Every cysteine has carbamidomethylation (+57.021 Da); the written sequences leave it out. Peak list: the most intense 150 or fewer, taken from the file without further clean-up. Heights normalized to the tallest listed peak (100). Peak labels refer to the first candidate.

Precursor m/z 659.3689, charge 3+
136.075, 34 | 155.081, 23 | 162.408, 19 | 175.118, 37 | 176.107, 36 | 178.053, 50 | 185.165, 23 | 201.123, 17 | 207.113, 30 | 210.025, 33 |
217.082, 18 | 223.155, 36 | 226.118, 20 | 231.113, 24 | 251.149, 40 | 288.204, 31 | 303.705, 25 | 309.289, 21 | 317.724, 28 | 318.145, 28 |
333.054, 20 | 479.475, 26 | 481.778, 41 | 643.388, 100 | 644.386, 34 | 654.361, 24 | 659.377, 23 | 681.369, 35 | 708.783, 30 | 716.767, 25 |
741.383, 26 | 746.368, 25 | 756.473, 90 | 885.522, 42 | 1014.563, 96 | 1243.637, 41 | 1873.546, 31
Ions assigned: 175.118 -> y1, 288.204 -> y2, 643.388 -> y5, 756.473 -> y6, 885.522 -> y7, 1014.563 -> y8, 1243.637 -> y10, 251.149 -> b2, 481.778 -> b9^2, 223.155 -> a2, 644.386 -> y5 13C
Candidate sequences: {"HIKLAVANDEELNQLLR": 0.99}
Elemental formula: C86H146N26O27
Calculated monoisotopic mass: 1975.0851 Da
Share of listed intensity explained: 46%
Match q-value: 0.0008
Source protein: Core histone macro-H2A (H2AW, B9EN25)
Species: Salmo salar
Measured neutral mass: 1975.085 Da
Order not shown by the fragments: H1-I2, K3-A7, N8-D9, N13-L15

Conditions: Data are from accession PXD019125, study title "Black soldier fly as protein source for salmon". Sample organism: Salmo salar. Conditions of this sample: material: skin mucus; time: 7 weeks of feeding. Cleavage enzyme: trypsin. MS instrument: Q Exactive | fragmentation: HCD.